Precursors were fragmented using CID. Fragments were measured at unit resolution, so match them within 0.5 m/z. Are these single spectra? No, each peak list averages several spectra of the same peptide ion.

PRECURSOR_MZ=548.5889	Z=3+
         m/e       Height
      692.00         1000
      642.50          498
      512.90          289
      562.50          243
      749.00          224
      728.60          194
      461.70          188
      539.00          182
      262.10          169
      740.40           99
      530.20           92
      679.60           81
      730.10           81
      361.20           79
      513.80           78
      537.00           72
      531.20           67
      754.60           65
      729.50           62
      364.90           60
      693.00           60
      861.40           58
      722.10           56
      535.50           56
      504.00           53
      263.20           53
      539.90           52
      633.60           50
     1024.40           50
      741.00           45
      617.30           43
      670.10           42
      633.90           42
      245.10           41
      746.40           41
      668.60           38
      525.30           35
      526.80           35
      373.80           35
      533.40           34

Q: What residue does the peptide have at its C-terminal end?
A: Lysine (K)

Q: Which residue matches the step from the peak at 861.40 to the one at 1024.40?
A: The residue mass of tyrosine (Y) is 163.06, which matches the gap of 163.00.

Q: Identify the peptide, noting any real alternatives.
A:
1. FNVC[Carbamidomethyl]VYDEGHYLK (firm, 99%)

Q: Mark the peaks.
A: 245.10 is b(2)-NH3, 262.10 is b(2), 361.20 is b(3), 373.80 is y(6) 2+, 461.70 is y(11) 3+, 512.90 is y(8) 2+, 562.50 is y(9) 2+, 617.30 is y(5), 642.50 is y(10) 2+, 692.00 is y(11) 2+, 746.40 is y(6), 749.00 is y(12) 2+, 861.40 is y(7), 1024.40 is y(8)

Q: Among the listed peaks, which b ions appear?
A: b2 and b3.

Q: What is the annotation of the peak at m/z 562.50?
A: The identity of the m/z 562.50 peak is y(9) 2+: the last 9 residues (VYDEGHYLK), charge 2+.